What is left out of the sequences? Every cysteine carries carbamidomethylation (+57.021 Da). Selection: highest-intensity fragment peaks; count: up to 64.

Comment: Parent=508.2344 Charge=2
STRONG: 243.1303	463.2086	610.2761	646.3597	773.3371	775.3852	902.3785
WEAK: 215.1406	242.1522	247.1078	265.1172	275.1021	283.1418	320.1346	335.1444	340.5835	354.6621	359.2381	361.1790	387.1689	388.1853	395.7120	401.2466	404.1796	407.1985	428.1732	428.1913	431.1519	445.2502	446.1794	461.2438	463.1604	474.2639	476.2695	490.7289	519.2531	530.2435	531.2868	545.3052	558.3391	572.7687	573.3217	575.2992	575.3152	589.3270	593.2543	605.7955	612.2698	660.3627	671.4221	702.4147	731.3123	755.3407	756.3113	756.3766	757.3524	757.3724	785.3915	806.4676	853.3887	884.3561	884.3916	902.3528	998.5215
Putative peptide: LEYFQCR
P(correct): 0.99
Chemical formula: C45H66N12O13S; Precursor error: -5.0 ppm; Matched intensity: 54%; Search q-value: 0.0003; Source protein: Zinc metallohydrolase, glyoxalase II family (CCNA_00399, A0A0H3C3I8); Location: 130-136; Taxon: Caulobacter vibrioides; Measured neutral mass: 1014.454 Da; Order not shown by the fragments: C6-R7
Annotation:
215.1406 → a2+
243.1303 → b2+
335.1444 → y2+
387.1689 → y5++
388.1853 → b3-H2O+
446.1794 → y3-NH3+
463.2086 → y3+
593.2543 → y4-NH3+
610.2761 → y4+
756.3113 → y5-NH3+
773.3371 → y5+
884.3561 → y6-H2O+
902.3785 → y6+

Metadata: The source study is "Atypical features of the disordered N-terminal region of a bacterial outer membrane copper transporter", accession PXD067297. Biological source: Caulobacter vibrioides NA1000. Experimental condition: strain: NA1000; medium: PYE. Cleavage enzyme: trypsin. The instrument used was timsTOF Pro.